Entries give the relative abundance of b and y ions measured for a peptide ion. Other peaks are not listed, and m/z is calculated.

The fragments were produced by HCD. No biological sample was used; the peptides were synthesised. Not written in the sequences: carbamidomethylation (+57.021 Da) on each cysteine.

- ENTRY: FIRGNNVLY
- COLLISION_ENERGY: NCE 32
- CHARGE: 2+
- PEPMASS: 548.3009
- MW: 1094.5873
702.368=1.00 = b6
801.437=0.80 = b7
182.081=0.41 = y1
295.165=0.32 = y2
351.688=0.23 = b6^2
914.521=0.21 = b8
401.222=0.09 = b7^2
588.325=0.05 = b5
417.261=0.04 = b3
835.442=0.02 = y7
261.160=0.01 = b2
394.234=0.01 = y3
294.666=0.01 = b5^2
474.282=0.01 = b4
948.526=0.01 = y8
//

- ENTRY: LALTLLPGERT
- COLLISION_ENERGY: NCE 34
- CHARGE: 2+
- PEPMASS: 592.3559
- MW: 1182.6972
559.283=1.00 = y5
672.367=0.39 = y6
886.499=0.33 = y8
785.452=0.28 = y7
185.128=0.26 = b2
399.260=0.14 = b4
999.583=0.13 = y9
298.213=0.08 = b3
512.344=0.06 = b5
1070.620=0.05 = y10
276.167=0.04 = y2
280.145=0.03 = y5^2
462.231=0.03 = y4
336.687=0.01 = y6^2
625.428=0.01 = b6
405.209=0.01 = y3
//

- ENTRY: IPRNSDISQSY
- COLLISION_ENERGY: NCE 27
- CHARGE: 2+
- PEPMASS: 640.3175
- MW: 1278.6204
269.113=1.00 = y2
796.431=0.95 = b7
1011.522=0.89 = b9
683.347=0.81 = b6
883.463=0.59 = b8
182.081=0.50 = y1
549.781=0.36 = b10^2
506.265=0.29 = b9^2
1098.554=0.17 = b10
342.177=0.14 = b6^2
583.775=0.12 = y10^2
1166.544=0.12 = y10
442.235=0.12 = b8^2
397.172=0.11 = y3
398.719=0.10 = b7^2
568.320=0.05 = b5
1069.491=0.04 = y9
367.245=0.04 = b3
481.288=0.03 = b4
211.144=0.02 = b2
597.288=0.01 = y5
//

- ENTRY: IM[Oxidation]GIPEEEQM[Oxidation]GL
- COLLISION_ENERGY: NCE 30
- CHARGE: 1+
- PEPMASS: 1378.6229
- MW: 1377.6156
948.398=1.00 = y8
318.148=0.23 = b3
464.217=0.12 = y4
261.127=0.12 = b2
431.232=0.11 = b4
336.159=0.08 = y3
1043.471=0.04 = b9
915.413=0.04 = b8
786.370=0.04 = b7
1118.503=0.03 = y10
657.328=0.03 = b6
722.303=0.03 = y6
593.260=0.02 = y5
1061.482=0.02 = y9
1190.507=0.02 = b10
189.123=0.01 = y2
528.285=0.01 = b5
//